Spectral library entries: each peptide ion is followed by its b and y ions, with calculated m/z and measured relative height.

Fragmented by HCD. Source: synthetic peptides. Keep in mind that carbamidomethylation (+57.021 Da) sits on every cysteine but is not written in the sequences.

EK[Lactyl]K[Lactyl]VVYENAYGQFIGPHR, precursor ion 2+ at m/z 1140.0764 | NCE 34
175.119	357 [y1]
330.166	354 [b2]
409.231	166 [y3]
466.252	560 [y4]
530.282	872 [b3]
579.336	207 [y5]
629.350	210 [b4]
726.405	166 [y6]
728.419	72 [b5]
854.463	117 [y7]
911.485	396 [y8]
1074.548	452 [y9]
1075.555	234 [y17^2+]
1145.585	270 [y10]
1259.628	531 [y11]
1388.671	557 [y12]
1551.734	999 [y13]
1553.748	382 [b12]
1650.802	605 [y14]
1749.871	346 [y15]

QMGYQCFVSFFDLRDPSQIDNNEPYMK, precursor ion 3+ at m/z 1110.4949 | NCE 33
147.113	513 [y1]
260.106	183 [b2]
278.153	323 [y2]
317.128	456 [b3]
441.217	102 [y3]
480.191	151 [b4]
538.269	999 [y4]
608.250	93 [b5]
718.330	70 [y12^2+]
781.355	70 [y6]
895.398	254 [y7]
910.436	404 [y15^2+]
1010.425	132 [y8]
1041.484	108 [y17^2+]
1123.509	82 [y9]
1158.534	241 [y19^2+]
1208.068	90 [y20^2+]
1281.602	176 [y21^2+]
1361.617	97 [y22^2+]
1435.652	209 [y12]
1535.689	123 [y25^2+]

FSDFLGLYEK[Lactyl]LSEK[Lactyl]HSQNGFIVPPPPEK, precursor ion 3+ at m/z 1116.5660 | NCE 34
147.113	169 [y1]
350.135	370 [b3]
373.208	88 [y3]
470.261	454 [y4]
567.314	252 [y5]
664.366	999 [y6]

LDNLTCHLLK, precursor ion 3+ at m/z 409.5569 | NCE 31
147.113	719 [y1]
187.144	84 [y3^2+]
229.118	397 [b2]
255.674	27 [y4^2+]
260.197	258 [y2]
335.689	64 [y5^2+]
343.161	166 [b3]
373.281	143 [y3]
386.213	131 [y6^2+]
427.695	11 [b7^2+]
442.755	174 [y7^2+]
456.245	15 [b4]
484.237	38 [b8^2+]
499.776	255 [y8^2+]
510.340	211 [y4]
557.290	339 [y9^2+]
557.293	339 [b5]
670.370	466 [y5]
771.418	999 [y6]
854.383	82 [b7]
884.502	189 [y7]
967.467	95 [b8]

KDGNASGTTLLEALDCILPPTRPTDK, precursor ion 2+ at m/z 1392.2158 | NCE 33
244.129	23 [b2]
301.151	9 [b3]
415.194	28 [b4]
460.240	36 [y4]
486.231	57 [b5]
573.263	61 [b6]
616.341	31 [y5]
630.284	37 [b7]
686.359	13 [b14^2+]
717.389	10 [y6]
731.332	56 [b8]
814.442	86 [y7]
832.380	56 [b9]
911.495	999 [y8]
945.464	97 [b10]
1024.579	139 [y9]
1058.548	90 [b11]
1137.663	31 [y10]
1162.599	16 [b22^2+]
1187.590	70 [b12]
1258.627	43 [b13]
1261.650	9 [b24^2+]
1270.655	50 [y24^2+]
1297.693	240 [y11]
1319.163	91 [b25^2+]
1328.168	63 [y25^2+]
1371.711	38 [b14]
1412.720	108 [y12]
1486.738	86 [b15]
1525.804	83 [y13]
1596.841	133 [y14]
1646.769	16 [b16]
1725.884	107 [y15]
1759.853	27 [b17]
1838.968	81 [y16]
1872.937	90 [b18]
1952.052	36 [y17]

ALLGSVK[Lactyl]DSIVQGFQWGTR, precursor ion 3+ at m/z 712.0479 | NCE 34
175.119	306 [y1]
185.128	214 [b2]
298.213	51 [b3]
333.188	240 [y3]
355.234	50 [b4]
371.229	129 [b7^2+]
442.266	72 [b5]
519.267	310 [y4]
541.334	45 [b6]
647.326	217 [y5]
741.451	65 [b7]
794.394	196 [y6]
851.416	999 [y7]
943.509	73 [b9]
979.474	682 [y8]
1056.594	43 [b10]
1078.543	405 [y9]
1191.627	51 [y10]
1278.659	61 [y11]
1393.686	96 [y12]

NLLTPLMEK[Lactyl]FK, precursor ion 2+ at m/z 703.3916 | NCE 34
147.113	109 [y1]
228.134	601 [b2]
294.181	75 [y2]
341.218	484 [b3]
442.266	107 [b4]
482.762	222 [y7^2+]
494.297	257 [y3]
623.340	160 [y4]
754.380	277 [y5]
867.464	153 [y6]
964.517	999 [y7]
1065.565	489 [y8]
1178.649	299 [y9]

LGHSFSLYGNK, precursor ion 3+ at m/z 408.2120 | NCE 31
131.081	111 [y2^2+]
147.113	994 [y1]
171.113	28 [b2]
241.124	180 [y4^2+]
261.156	207 [y2]
271.640	14 [b5^2+]
308.172	142 [b3]
315.156	14 [b6^2+]
318.177	562 [y3]
341.182	22 [y6^2+]
371.698	19 [b7^2+]
395.204	137 [b4]
481.241	999 [y4]
526.762	13 [y9^2+]
542.272	113 [b5]
555.272	74 [y10^2+]
594.325	178 [y5]
629.304	297 [b6]
681.357	101 [y6]
742.388	101 [b7]
828.425	21 [y7]
915.457	16 [y8]

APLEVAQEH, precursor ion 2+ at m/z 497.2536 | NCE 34
156.077	999 [y1]
169.097	829 [b2]
282.181	157 [b3]
285.119	435 [y2]
411.224	242 [b4]
413.178	199 [y3]
413.209	32 [y7^2+]
461.735	560 [y8^2+]
484.215	788 [y4]
510.292	119 [b5]
583.283	608 [y5]
712.326	899 [y6]
825.410	700 [y7]
922.463	76 [y8]

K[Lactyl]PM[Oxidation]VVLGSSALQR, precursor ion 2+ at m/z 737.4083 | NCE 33
175.119	114 [y1]
298.176	254 [b2]
303.178	46 [y2]
416.262	23 [y3]
445.212	197 [b3]
487.299	46 [y4]
544.280	179 [b4]
574.331	69 [y5]
588.824	16 [y11^2+]
637.350	289 [y12^2+]
643.348	144 [b5]
661.363	127 [y6]
718.384	834 [y7]
756.432	40 [b6]
813.454	22 [b7]
831.468	999 [y8]
930.537	799 [y9]
1029.605	447 [y10]
1176.641	129 [y11]
1273.693	52 [y12]

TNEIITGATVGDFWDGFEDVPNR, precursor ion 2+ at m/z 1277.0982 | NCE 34
175.119	348 [y1]
216.098	617 [b2]
345.140	999 [b3]
386.215	699 [y3]
458.225	548 [b4]
485.283	810 [y4]
600.310	182 [y5]
933.442	803 [y8]
1048.469	172 [y9]
1381.617	474 [y11]
1553.666	572 [y13]
1652.734	161 [y14]
1982.888	188 [y18]